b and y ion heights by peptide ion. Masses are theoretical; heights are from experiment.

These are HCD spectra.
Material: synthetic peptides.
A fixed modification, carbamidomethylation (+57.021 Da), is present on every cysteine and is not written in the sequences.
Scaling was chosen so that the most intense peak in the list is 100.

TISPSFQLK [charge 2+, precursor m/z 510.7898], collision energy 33
147.113 | 19 (y1)
215.139 | 47 (b2)
260.197 | 5 (y2)
302.171 | 10 (b3)
360.208 | 20 (y6(2+))
388.255 | 4 (y3)
403.724 | 7 (y7(2+))
535.324 | 10 (y4)
622.356 | 18 (y5)
719.409 | 38 (y6)
806.441 | 100 (y7)

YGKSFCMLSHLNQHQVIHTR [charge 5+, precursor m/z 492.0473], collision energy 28
207.116 | 22 (y3(2+))
221.092 | 8 (b2)
263.658 | 8 (y4(2+))
276.167 | 10 (y2)
372.163 | 17 (b6(2+))
377.222 | 12 (y6(2+))
413.226 | 44 (y3)
415.899 | 10 (y10(3+))
445.751 | 17 (y7(2+))
461.585 | 41 (y11(3+))
490.596 | 100 (y12(3+))
526.310 | 56 (y4)
528.290 | 72 (y13(3+))
566.802 | 29 (y9(2+))
568.598 | 12 (b14(3+))
571.970 | 95 (y14(3+))
583.287 | 18 (b5)
611.284 | 23 (b15(3+))
623.344 | 32 (y10(2+))
625.314 | 23 (y15(3+))
625.378 | 24 (y5)
691.874 | 23 (y11(2+))
703.347 | 86 (y17(3+))
735.390 | 35 (y12(2+))
743.318 | 14 (b6)
753.437 | 26 (y6)
791.932 | 10 (y13(2+))
857.452 | 10 (y14(2+))

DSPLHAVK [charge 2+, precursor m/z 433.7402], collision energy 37
147.113 | 100 (y1)
203.066 | 17 (b2)
246.181 | 11 (y2)
317.218 | 25 (y3)
332.711 | 25 (y6(2+))
454.277 | 47 (y4)
567.361 | 33 (y5)
664.414 | 26 (y6)

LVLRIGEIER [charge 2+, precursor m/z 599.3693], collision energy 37
175.119 | 100 (y1)
213.160 | 45 (b2)
304.162 | 6 (y2)
326.244 | 4 (b3)
391.250 | 1 (b7(2+))
417.246 | 26 (y3)
436.751 | 6 (y7(2+))
482.345 | 18 (b4)
493.293 | 9 (y8(2+))
542.827 | 5 (y9(2+))
546.288 | 4 (y4)
595.429 | 3 (b5)
603.310 | 42 (y5)
652.450 | 5 (b6)
716.394 | 52 (y6)
781.493 | 67 (b7)
894.577 | 16 (b8)
985.579 | 1 (y8)
1023.620 | 32 (b9)

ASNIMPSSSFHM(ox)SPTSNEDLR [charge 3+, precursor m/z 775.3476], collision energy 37
159.076 | 10 (b2)
175.119 | 24 (y1)
273.119 | 65 (b3)
288.203 | 100 (y2)
386.203 | 21 (b4)
403.230 | 8 (y3)
466.228 | 4 (y8(2+))
517.244 | 4 (b5)
532.273 | 3 (y4)
646.315 | 4 (y5)
651.791 | 6 (y11(2+))
733.348 | 7 (y6)
812.357 | 3 (y14(2+))
904.399 | 16 (y16(2+))
931.448 | 45 (y8)
1018.480 | 42 (y9)
1165.515 | 12 (y10)
1302.574 | 4 (y11)

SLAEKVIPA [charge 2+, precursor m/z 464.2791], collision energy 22
187.108 | 100 (y2)
201.123 | 30 (b2)
272.160 | 4 (b3)
300.192 | 3 (y3)
364.221 | 2 (y7(2+))
371.229 | 1 (b7(2+))
399.260 | 1 (y4)
401.203 | 2 (b4)
419.755 | 4 (b8(2+))
420.763 | 2 (y8(2+))
527.355 | 2 (y5)
529.298 | 3 (b5)
628.366 | 13 (b6)
656.398 | 8 (y6)
727.435 | 53 (y7)
741.451 | 74 (b7)
840.519 | 1 (y8)

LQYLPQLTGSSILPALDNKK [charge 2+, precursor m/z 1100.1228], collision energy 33
147.113 | 4 (y1)
242.150 | 98 (b2)
389.251 | 7 (y3)
405.213 | 100 (b3)
504.278 | 4 (y4)
518.297 | 6 (b4)
617.362 | 5 (y5)
785.452 | 81 (y7)
841.478 | 42 (y16(2+))
898.020 | 16 (y17(2+))
898.536 | 27 (y8)
1098.652 | 6 (y10)
1185.684 | 7 (y11)
1242.705 | 18 (y12)
1343.753 | 19 (y13)
1456.837 | 7 (y14)
1681.948 | 32 (y16)

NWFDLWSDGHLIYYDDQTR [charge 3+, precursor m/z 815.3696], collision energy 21
175.119 | 2 (y1)
301.130 | 37 (b2)
399.175 | 1 (y6(2+))
404.225 | 1 (y3)
448.198 | 11 (b3)
480.707 | 2 (y7(2+))
519.252 | 3 (y4)
563.225 | 5 (b4)
629.767 | 2 (b10(2+))
634.279 | 3 (y5)
662.320 | 1 (y10(2+))
676.309 | 6 (b5)
686.309 | 5 (b11(2+))
690.831 | 2 (y11(2+))
742.852 | 5 (b12(2+))
748.344 | 5 (y12(2+))
791.860 | 20 (y13(2+))
797.342 | 8 (y6)
824.383 | 2 (b13(2+))
862.388 | 3 (b6)
884.900 | 26 (y14(2+))
941.442 | 12 (y15(2+))
960.406 | 16 (y7)
998.955 | 34 (y16(2+))
1072.490 | 100 (y17(2+))
1073.490 | 72 (y8)
1165.529 | 1 (y18(2+))
1186.574 | 2 (y9)
1371.612 | 1 (b11)
1380.654 | 1 (y11)

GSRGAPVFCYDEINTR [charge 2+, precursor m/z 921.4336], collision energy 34
145.061 | 3 (b2)
175.119 | 37 (y1)
276.167 | 11 (y2)
301.162 | 27 (b3)
358.183 | 6 (b4)
390.210 | 11 (y3)
429.220 | 20 (b5)
466.724 | 5 (b9(2+))
503.294 | 38 (y4)
605.769 | 4 (b11(2+))
609.266 | 2 (y9(2+))
625.342 | 20 (b7)
632.336 | 100 (y5)
658.801 | 2 (y10(2+))
670.290 | 4 (b12(2+))
707.327 | 15 (y11(2+))
747.363 | 12 (y6)
772.410 | 21 (b8)
849.407 | 7 (y14(2+))
910.427 | 18 (y7)
932.441 | 11 (b9)
1070.457 | 25 (y8)
1095.504 | 6 (b10)
1210.531 | 86 (b11)
1217.526 | 42 (y9)
1316.594 | 12 (y10)
1339.574 | 35 (b12)
1413.647 | 58 (y11)
1452.658 | 8 (b13)
1484.684 | 8 (y12)
1541.705 | 28 (y13)
1566.701 | 6 (b14)
1667.748 | 3 (b15)

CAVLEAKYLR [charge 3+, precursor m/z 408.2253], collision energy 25
175.119 | 6 (y1)
226.137 | 1 (y3(2+))
232.075 | 20 (b2)
288.203 | 7 (y2)
290.184 | 6 (y4(2+))
325.703 | 41 (y5(2+))
331.143 | 16 (b3)
390.224 | 15 (y6(2+))
444.228 | 5 (b4)
446.766 | 90 (y7(2+))
451.266 | 44 (y3)
496.300 | 100 (y8(2+))
524.778 | 1 (b9(2+))
531.819 | 61 (y9(2+))
573.270 | 4 (b5)
579.361 | 11 (y4)
644.307 | 1 (b6)
650.398 | 21 (y5)
779.441 | 22 (y6)
892.525 | 8 (y7)